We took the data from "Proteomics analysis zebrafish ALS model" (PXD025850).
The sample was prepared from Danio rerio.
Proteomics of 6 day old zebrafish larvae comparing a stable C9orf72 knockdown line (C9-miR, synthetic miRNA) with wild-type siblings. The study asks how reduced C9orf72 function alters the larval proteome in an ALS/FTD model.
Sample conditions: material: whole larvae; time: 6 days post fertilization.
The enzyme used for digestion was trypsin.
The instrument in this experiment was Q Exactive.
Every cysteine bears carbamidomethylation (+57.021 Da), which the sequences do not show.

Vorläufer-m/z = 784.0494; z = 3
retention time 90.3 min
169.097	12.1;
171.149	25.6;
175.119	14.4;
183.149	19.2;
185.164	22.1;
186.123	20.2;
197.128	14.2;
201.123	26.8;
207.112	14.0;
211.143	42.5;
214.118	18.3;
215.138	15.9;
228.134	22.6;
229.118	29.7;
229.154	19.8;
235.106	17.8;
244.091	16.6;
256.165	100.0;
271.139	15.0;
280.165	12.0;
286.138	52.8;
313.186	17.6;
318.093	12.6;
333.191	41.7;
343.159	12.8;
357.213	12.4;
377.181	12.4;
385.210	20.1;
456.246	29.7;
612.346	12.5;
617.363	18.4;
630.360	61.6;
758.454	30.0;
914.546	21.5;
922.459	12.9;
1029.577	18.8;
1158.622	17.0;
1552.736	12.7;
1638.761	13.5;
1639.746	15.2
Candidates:
1) GVVVGNWSDDYEDGVKPTVWK: 0.90
Calculated monoisotopic mass: 2349.1277 Da; Error: -0.6 ppm; Explained intensity: 37%; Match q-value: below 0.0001; Protein match: Protein-glutamine gamma-glutamyltransferase 2 (tgm2a, Q66L63); Position in protein: 229-249; Species: Danio rerio; Measured neutral mass: 2349.126 Da
Ion assignments:
256.17,b3
630.36,y5
333.19,y2
758.45,y6
914.55,y8
1029.58,y9
1158.62,y10
271.14,int. VGN
1638.76,y14
318.09,int. SDD
612.35,y5-H2O